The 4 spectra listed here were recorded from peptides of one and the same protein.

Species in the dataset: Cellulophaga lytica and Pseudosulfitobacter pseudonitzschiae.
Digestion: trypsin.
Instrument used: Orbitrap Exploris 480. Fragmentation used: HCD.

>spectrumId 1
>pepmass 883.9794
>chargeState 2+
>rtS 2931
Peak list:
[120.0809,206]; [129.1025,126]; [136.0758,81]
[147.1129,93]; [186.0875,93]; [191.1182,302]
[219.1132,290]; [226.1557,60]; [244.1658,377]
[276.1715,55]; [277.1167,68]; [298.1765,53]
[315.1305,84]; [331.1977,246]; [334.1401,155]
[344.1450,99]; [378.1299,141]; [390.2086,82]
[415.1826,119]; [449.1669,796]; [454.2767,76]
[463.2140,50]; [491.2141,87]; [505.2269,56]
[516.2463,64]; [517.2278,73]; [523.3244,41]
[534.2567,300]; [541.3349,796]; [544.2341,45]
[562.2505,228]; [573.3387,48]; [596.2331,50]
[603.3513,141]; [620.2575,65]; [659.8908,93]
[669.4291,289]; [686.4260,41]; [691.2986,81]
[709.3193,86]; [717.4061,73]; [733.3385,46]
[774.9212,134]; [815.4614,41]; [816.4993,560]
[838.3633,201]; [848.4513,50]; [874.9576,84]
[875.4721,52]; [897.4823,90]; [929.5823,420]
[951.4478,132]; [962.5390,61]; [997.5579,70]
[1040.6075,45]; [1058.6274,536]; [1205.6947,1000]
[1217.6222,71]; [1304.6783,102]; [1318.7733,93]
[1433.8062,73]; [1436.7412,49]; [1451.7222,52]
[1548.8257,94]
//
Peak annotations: y1+ (147.1129) | y2+ (244.1658) | y3+ (331.1977) | y5+ (541.3349) | y6+ (669.4291) | y7+ (816.4993) | y8+ (929.5823) | y9+ (1058.6274) | y10+ (1205.6947) | y10++ (603.3513) | y11+ (1318.7733) | y11++ (659.8908) | y12+ (1433.8062) | y12++ (717.4061) | y13+ (1548.8257) | y13++ (774.9212) | y14++ (848.4513) | b2+ (219.1132) | b3+ (334.1401) | b4+ (449.1669) | b5+ (562.2505) | b6+ (709.3193) | b7+ (838.3633) | b8+ (951.4478) | b12+ (1436.7412) | y1-H2O+ (129.1025) | y2-H2O+ (226.1557) | y5-H2O+ (523.3244) | y9-H2O+ (1040.6075) | a2+ (191.1182) | a5+ (534.2567) | int. FK (276.1715) | int. FE (277.1167) | int. PIS (298.1765) | int. DDI (344.1450) | int. FDD (378.1299) | int. FDDI (491.2141) | int. DIFE (505.2269) | imm(F) (120.0809)
Sequences that fit:
  AFDDIFEIFKPISPK (highly likely, 90%)

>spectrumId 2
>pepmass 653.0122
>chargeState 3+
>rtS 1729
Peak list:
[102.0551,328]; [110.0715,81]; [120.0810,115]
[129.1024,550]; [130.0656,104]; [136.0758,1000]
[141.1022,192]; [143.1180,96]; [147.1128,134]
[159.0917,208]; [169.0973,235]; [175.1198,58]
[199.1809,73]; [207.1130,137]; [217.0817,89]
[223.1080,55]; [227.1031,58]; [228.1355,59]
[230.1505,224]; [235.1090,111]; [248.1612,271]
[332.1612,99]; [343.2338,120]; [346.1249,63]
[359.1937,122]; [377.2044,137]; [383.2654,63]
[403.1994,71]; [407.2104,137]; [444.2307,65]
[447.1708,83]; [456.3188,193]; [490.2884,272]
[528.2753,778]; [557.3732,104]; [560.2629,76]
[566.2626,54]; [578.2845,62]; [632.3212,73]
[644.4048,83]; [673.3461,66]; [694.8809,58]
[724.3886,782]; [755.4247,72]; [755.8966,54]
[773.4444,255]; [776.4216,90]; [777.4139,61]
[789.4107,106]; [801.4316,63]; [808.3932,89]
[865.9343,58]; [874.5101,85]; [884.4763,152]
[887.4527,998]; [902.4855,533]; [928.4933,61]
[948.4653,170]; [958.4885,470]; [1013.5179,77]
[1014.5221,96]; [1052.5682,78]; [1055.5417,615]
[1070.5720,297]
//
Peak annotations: y1+ (147.1128) | y2+ (248.1612) | y3+ (377.2044) | y4+ (490.2884) | y6+ (724.3886) | y7+ (887.4527) | y7++ (444.2307) | y8+ (958.4885) | y9+ (1055.5417) | y9++ (528.2753) | y16++ (928.4933) | b2+ (230.1505) | b3+ (343.2338) | b4+ (456.3188) | b6+ (644.4048) | b7+ (773.4444) | b8+ (902.4855) | b10+ (1070.5720) | y1-H2O+ (129.1024) | y3-H2O+ (359.1937) | b7-H2O+ (755.4247) | b8-H2O+ (884.4763) | b10-H2O+ (1052.5682) | int. PA-CO (141.1022) | int. PA (169.0973) | int. AY-CO (207.1130) | int. SE (217.0817) | int. EP (227.1031) | int. AY (235.1090) | int. PAY (332.1612) | int. SEE (346.1249) | int. PAYA (403.1994) | int. TSEE (447.1708) | int. PAYAY (566.2626) | imm(E) (102.0551) | imm(Y) (136.0758)
Sequences that fit:
  TKILTSEEPAYAYLETK (almost certain, 99%)

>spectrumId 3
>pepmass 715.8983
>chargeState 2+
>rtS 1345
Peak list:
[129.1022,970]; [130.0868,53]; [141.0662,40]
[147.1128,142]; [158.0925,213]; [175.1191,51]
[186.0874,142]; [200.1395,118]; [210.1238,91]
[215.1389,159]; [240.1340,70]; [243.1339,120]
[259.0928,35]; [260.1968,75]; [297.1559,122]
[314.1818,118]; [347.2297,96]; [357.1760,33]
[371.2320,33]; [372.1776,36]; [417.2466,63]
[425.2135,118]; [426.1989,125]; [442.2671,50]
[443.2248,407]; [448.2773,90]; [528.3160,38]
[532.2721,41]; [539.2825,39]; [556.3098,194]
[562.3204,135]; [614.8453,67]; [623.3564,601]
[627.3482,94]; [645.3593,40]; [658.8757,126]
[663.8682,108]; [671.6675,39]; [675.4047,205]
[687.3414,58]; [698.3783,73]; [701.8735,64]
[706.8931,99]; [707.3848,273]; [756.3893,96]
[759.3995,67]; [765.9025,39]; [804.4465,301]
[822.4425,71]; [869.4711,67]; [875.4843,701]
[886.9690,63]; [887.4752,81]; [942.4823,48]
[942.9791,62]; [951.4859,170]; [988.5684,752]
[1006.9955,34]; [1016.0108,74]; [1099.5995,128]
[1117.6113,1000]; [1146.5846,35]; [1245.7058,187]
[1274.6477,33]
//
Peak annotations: y1+ (147.1128) | y2+ (260.1968) | y3+ (347.2297) | y4+ (448.2773) | y5+ (562.3204) | y6+ (675.4047) | y7+ (804.4465) | y8+ (875.4843) | y9+ (988.5684) | y10+ (1117.6113) | y11+ (1245.7058) | y11++ (623.3564) | y12++ (658.8757) | b2+ (186.0874) | b3+ (314.1818) | b4+ (443.2248) | b5+ (556.3098) | b6+ (627.3482) | b7+ (756.3893) | b8+ (869.4711) | y1-H2O+ (129.1022) | y1-NH3+ (130.0868) | y10-H2O+ (1099.5995) | y11-NH3++ (614.8453) | b3-NH3+ (297.1559) | b4-H2O+ (425.2135) | b4-NH3+ (426.1989) | b5-NH3+ (539.2825) | a2+ (158.0925) | a5+ (528.3160) | prec-H2O++ (706.8931) | prec-NH3++ (707.3848) | int. AK (200.1395) | int. ELN (357.1760) | int. KEL (371.2320) | int. AKEL (442.2671)
Sequences that fit:
  NAKELAELNTSLK (almost certain, 99%)
Looks chimeric with: LEEELQKQEEKNLDLER (3+, m/z 715.04): y1+ (175.1191) | b2+ (243.1339) | b3+ (372.1776) | y3+ (417.2466) | y4+ (532.2721) | y5+ (645.3593) | y6+ (759.3995)

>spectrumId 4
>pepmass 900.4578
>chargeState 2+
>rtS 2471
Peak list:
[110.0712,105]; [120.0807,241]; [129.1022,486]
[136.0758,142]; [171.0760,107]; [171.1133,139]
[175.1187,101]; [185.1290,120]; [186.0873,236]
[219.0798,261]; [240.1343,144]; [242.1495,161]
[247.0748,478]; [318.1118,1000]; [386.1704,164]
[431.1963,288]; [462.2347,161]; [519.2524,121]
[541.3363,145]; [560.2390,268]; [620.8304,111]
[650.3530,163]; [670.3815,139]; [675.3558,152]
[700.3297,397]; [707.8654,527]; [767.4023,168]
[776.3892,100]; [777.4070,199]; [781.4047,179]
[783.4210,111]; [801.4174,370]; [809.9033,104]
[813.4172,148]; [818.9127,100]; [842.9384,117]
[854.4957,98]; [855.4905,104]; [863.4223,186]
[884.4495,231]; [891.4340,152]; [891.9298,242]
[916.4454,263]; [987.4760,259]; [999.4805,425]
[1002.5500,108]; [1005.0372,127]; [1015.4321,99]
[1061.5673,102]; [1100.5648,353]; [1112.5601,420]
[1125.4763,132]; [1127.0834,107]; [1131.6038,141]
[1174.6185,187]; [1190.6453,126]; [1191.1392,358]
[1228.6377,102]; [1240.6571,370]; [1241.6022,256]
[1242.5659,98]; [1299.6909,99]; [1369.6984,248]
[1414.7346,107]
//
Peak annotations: y3+ (386.1704) | y6+ (700.3297) | y7+ (813.4172) | y8+ (884.4495) | y9+ (999.4805) | y10+ (1112.5601) | y11+ (1240.6571) | y11++ (620.8304) | y12+ (1369.6984) | y14++ (777.4070) | y15++ (842.9384) | b2+ (247.0748) | b3+ (318.1118) | b4+ (431.1963) | b5+ (560.2390) | b7+ (801.4174) | b8+ (916.4454) | b9+ (987.4760) | b10+ (1100.5648) | b12+ (1299.6909) | b12++ (650.3530) | b13+ (1414.7346) | b13++ (707.8654) | b14++ (781.4047) | b15++ (809.9033) | a2+ (219.0798) | prec-H2O++ (891.4340) | prec-NH3++ (891.9298) | int. AL (185.1290) | int. KADF (462.2347) | imm(F) (120.0807) | imm(Y) (136.0758)
Sequences that fit:
  DMALEKIDALKADFGY (highly likely, 90%)

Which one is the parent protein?
Hydrolase of the alpha/beta superfamily protein (Celly_1054, F0RES8, Cellulophaga lytica).

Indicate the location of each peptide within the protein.
NAKELAELNTSLK (199-211), AFDDIFEIFKPISPK (240-254), TKILTSEEPAYAYLETK (258-274), DMALEKIDALKADFGY (362-377).

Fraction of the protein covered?
In residues: 61 of 377, or 16%.